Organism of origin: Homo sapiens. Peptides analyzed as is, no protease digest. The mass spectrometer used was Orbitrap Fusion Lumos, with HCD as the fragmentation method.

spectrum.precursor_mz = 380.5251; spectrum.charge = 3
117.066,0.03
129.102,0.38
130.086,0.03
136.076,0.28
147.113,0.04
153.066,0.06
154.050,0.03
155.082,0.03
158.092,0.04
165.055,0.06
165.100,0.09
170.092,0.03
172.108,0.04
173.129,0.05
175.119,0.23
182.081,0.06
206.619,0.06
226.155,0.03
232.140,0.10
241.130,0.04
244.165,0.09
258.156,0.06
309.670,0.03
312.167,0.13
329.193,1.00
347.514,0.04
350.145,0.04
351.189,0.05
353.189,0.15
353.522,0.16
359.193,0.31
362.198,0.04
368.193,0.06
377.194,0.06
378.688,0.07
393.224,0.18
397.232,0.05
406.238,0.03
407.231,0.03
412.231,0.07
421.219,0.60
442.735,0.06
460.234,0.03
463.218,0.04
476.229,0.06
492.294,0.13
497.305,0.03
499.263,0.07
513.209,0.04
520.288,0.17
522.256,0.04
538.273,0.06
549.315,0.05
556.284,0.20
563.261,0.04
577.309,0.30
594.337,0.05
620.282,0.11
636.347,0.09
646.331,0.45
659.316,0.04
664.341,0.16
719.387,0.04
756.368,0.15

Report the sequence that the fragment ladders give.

The neutral mass is 1138.553 Da for the 3+ precursor at m/z 380.5251.

Stepping through the y ions from the C-terminus, beginning from water plus a proton (19.018):
y1 175.119: +156.101 = R
y2 232.140: +57.021 = G
y3 329.193: +97.053 = P
y4 476.229: +147.036 = M(+15.99)
y5 563.261: +87.032 = S
y6 620.282: +57.021 = G
End of the y ladder to MH+: 519.28 = a gap (residues unknown)

b series, N-terminal end first, starting from the mass of a proton (1.007):
b2 258.156: +257.149 = possibly E + K, or R + T
b3 421.219: +163.063 = Y
b4 520.288: +99.069 = V
b5 577.309: +57.021 = G
b6 664.341: +87.032 = S

Reading, N- to C-terminus: (257.149 Da)YVGSM[Oxidation]PGR (unresolved stretches are given as masses).

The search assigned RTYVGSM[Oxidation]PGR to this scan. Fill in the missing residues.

The gap of 257.149 is RT, calculated 257.149.
Total: 1138.555 Da calculated, 1138.553 Da from the precursor.

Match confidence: confident
Fragment assignments: 175.119 y1, 232.140 y2, 329.193 y3, 165.100 y3 2+, 476.229 y4, 563.261 y5, 620.282 y6, 258.156 b2, 421.219 b3, 520.288 b4, 577.309 b5, 664.341 b6, 158.092 y1-NH3, 312.167 y3-NH3, 412.231 y4-CH4SO, 499.263 y5-CH4SO, 556.284 y6-CH4SO, 241.130 b2-NH3, 646.331 b6-H2O, 393.224 a3, 492.294 a4, 549.315 a5, 636.347 a6, 359.193 precursor-CH4SO 3+, 155.082 PG internal, 136.076 immonium Y